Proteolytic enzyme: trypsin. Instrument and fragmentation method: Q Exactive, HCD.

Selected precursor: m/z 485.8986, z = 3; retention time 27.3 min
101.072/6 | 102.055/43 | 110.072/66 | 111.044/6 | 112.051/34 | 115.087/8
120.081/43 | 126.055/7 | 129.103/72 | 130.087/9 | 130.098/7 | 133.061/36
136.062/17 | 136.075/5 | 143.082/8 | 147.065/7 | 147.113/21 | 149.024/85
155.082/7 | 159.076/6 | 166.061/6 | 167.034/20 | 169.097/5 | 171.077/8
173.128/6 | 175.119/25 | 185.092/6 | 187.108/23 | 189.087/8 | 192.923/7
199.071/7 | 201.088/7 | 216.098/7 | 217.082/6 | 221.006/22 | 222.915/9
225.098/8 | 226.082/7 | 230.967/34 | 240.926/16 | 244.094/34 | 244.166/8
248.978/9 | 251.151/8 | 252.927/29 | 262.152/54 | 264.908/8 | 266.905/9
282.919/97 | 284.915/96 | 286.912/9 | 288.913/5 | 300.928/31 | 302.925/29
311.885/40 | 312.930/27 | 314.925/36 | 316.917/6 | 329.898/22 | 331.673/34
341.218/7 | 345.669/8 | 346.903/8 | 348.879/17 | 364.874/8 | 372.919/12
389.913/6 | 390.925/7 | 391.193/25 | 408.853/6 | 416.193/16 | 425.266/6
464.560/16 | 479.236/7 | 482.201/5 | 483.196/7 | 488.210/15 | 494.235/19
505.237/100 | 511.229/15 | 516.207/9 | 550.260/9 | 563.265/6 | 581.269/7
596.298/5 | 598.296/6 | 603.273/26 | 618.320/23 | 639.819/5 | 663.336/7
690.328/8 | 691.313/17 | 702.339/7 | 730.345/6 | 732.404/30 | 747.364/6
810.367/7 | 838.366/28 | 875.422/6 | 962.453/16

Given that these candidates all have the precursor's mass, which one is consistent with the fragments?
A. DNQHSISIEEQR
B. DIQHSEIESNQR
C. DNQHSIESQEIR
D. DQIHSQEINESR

(D)
Matches (b and y ions) = 1 for A, 6 for B, 1 for C and 13 for D.

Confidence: 99%
Peak annotations: 175.119 (y1) | 262.152 (y2) | 391.193 (y3) | 505.237 (y4) | 618.320 (y5) | 747.364 (y6) | 875.422 (y7) | 962.453 (y8) | 550.260 (y9²⁺) | 244.094 (b2) | 494.235 (b4) | 581.269 (b5) | 838.366 (b7) | 488.210 (y4-NH3) | 226.082 (b2-H2O) | 691.313 (b6-H2O) | 216.098 (a2) | 482.201 (HSQE internal) | 101.072 (imm. Q) | 102.055 (imm. E) | 110.072 (imm. H)